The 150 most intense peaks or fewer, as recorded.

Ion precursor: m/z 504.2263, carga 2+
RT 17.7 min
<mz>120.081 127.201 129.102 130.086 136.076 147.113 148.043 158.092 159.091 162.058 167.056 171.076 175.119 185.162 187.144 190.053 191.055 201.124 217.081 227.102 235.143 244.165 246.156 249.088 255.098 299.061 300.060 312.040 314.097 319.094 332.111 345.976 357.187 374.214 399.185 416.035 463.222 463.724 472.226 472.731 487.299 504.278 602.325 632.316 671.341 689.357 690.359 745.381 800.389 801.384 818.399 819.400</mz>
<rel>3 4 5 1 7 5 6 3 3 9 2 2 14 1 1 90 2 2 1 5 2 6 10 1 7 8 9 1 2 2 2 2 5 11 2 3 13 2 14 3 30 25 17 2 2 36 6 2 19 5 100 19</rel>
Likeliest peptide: [+42.0106]-M[+15.9949]ESDLQAR
P(correct): 0.99
Elemental formula: C39H66N12O17S; Precursor mass error: -0.9 ppm; Intensity explained: 76%; Backbone bonds with an ion: 7 of 7; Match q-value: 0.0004; From protein: Unconventional myosin-Ic (MYO1C, A0A2B4SUZ0); Location: 1-8; Species: Stylophora pistillata; Neutral mass: 1006.438 Da
Peak annotations:
y1-NH3	158.092
a1	162.058
y1	175.119
b1	190.053
b1 iso1	191.055
internal ES	217.081
y2	246.156
b2-CH4SO	255.098
internal ESD-H2O	314.097
b2	319.094
internal ESD	332.111
y3-NH3	357.187
y3	374.214
precursor-CH4SO++	472.226
precursor-CH4SO++ iso1	472.731
y4	487.299
y5	602.325
y6-H2O	671.341
y6	689.357
y6 iso1	690.359
y7-H2O	800.389
y7	818.399
y7 iso1	819.400

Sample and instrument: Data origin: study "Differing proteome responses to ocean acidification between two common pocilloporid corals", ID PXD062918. Species of origin: Stylophora pistillata. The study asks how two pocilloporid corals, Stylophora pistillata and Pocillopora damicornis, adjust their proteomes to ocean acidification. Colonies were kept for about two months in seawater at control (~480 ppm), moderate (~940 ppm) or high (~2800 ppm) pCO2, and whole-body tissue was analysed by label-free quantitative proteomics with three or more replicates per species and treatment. Sample details: material: whole body tissue; treatment: seawater pCO2 ~480 ppm (control); time: 62 days; medium: seawater at 28 C; method: Q Exactive HF, label-free. Proteins were proteolysed with trypsin. Ion dissociation was performed by HCD.